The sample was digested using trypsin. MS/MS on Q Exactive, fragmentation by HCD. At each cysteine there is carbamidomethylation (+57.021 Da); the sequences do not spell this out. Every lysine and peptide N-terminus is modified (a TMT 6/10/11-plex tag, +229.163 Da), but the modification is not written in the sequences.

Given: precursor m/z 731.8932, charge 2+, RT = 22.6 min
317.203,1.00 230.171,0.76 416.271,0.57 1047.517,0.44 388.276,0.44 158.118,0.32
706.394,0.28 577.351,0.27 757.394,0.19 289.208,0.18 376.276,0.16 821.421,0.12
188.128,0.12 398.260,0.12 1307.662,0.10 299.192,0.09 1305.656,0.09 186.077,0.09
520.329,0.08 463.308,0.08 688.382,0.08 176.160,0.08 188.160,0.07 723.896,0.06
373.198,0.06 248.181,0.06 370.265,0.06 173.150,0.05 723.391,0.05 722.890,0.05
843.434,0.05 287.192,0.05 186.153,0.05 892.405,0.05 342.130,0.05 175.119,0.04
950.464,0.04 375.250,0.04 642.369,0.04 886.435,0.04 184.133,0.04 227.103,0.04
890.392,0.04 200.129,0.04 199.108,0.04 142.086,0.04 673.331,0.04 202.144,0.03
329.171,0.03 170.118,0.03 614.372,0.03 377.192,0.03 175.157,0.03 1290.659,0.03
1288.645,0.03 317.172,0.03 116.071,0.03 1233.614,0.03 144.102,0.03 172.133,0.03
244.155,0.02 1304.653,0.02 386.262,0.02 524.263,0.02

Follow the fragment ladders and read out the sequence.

Taking the precursor at m/z 731.8932 with its charge of 2+, we get a neutral mass of 1461.772 Da.

y series, read from the C-terminus, starting from water plus a proton (19.018):
y1 376.276: +357.258 = K(+229.16)
y2 463.308: +87.032 = S
y3 520.329: +57.021 = G
y4 577.351: +57.022 = G
y5 706.394: +129.043 = E
y6 821.421: +115.027 = D
y7 950.464: +129.043 = E
y8 1047.517: +97.053 = P
From the end of the y ladder to the whole peptide (MH+): 415.26 = tentatively W, or S + V, after taking off the terminal +229.16, order unknown

b series from the N-terminal end, starting value H+ (1.007):
b1 317.203: +316.196 = S with the terminal +229.16
b2 416.271: +99.068 = V
b4 642.369: +226.098 = tentatively E + P, order unknown
b5 757.394: +115.025 = D
b6 886.435: +129.041 = E

Peptide match SVPEDEGGSK; calc. mass 1461.772 Da.

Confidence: 99%
Ion assignments:
199.108	int. PE-CO
227.103	int. PE
230.171	whole tag
289.208	a1
317.203	b1
342.130	int. PED
376.276	y1
388.276	a2
398.260	b2-H2O
416.271	b2
463.308	y2
520.329	y3
524.263	y8²⁺
577.351	y4
614.372	a4
642.369	b4
688.382	y5-H2O
706.394	y5
722.890	precursor-H2O²⁺
723.391	precursor-H2O²⁺+i
723.896	precursor-H2O²⁺+2i
757.394	b5
821.421	y6
886.435	b6
950.464	y7
1047.517	y8